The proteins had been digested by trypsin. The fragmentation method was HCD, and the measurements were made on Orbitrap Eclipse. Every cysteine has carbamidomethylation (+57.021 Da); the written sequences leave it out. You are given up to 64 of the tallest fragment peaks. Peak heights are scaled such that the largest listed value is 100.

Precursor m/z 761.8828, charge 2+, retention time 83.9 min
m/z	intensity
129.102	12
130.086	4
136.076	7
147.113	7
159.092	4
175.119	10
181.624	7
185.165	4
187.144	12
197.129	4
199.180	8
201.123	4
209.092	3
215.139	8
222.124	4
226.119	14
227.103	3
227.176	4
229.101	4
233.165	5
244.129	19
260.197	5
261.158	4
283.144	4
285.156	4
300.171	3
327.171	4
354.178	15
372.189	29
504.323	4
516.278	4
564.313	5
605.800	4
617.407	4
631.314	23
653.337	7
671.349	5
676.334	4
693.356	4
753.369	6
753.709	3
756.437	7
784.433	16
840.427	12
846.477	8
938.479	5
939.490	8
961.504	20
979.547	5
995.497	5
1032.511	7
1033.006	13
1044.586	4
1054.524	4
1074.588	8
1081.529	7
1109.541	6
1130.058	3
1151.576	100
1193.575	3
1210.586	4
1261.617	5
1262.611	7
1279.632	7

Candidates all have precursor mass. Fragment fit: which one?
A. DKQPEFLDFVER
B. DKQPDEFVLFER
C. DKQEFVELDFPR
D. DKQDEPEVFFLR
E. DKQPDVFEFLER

Choose E, DKQPDVFEFLER. How many b and y ions does each candidate match? 6 for A, 8 for B, 5 for C, 5 for D and 10 for E.

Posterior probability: 99%
Annotated peaks:
* 175.119 = y1
* 226.119 = b2-H2O
* 227.103 = b2-NH3
* 233.165 = int FL-CO
* 244.129 = b2
* 261.158 = int FL
* 354.178 = b3-H2O
* 372.189 = b3
* 564.313 = y4
* 631.314 = y10-H2O^2
* 676.334 = y5-NH3
* 693.356 = y5
* 753.369 = parent-NH3^2
* 840.427 = y6
* 939.490 = y7
* 1054.524 = y8
* 1151.576 = y9
* 1261.617 = y10-H2O
* 1262.611 = y10-NH3
* 1279.632 = y10